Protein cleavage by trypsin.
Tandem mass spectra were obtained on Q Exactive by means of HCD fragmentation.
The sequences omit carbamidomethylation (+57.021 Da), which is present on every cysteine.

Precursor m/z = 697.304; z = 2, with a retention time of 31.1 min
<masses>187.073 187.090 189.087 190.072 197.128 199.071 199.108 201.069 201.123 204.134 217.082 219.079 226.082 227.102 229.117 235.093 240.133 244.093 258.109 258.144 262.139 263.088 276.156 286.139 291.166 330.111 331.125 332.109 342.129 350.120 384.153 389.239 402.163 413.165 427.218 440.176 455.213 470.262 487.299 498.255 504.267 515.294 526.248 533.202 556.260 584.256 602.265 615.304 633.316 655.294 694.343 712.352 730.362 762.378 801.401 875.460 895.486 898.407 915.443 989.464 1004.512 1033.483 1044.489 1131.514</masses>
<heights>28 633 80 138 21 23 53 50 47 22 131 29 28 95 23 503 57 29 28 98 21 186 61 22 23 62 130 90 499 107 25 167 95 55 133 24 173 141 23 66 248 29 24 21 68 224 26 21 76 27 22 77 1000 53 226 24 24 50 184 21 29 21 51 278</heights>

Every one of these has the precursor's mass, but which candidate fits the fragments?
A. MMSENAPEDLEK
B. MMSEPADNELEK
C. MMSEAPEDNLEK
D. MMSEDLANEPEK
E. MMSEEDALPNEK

A, sequence MMSENAPEDLEK. b and y ion matches: 11 for A, 7 for B, 7 for C, 6 for D and 6 for E.

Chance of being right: 99%
Ions assigned:
276.156,y2
389.239,y3
504.267,y4
633.316,y5
730.362,y6
801.401,y7
915.443,y8
1044.489,y9
1131.514,y10
263.088,b2
350.120,b3
258.144,y2-18
615.304,y5-18
712.352,y6-18
898.407,y8-17
332.109,b3-18
235.093,a2
189.087,internal SE-28
199.071,internal SE-18
199.108,internal PE-28
201.069,internal MS-18
201.123,internal DL-28
217.082,internal SE
219.079,internal MS
226.082,internal EN-18
227.102,internal PE
229.117,internal DL
244.093,internal EN
331.125,internal SEN
342.129,internal PED
402.163,internal SENA
413.165,internal APED
455.213,internal PEDL
584.256,internal PEDLE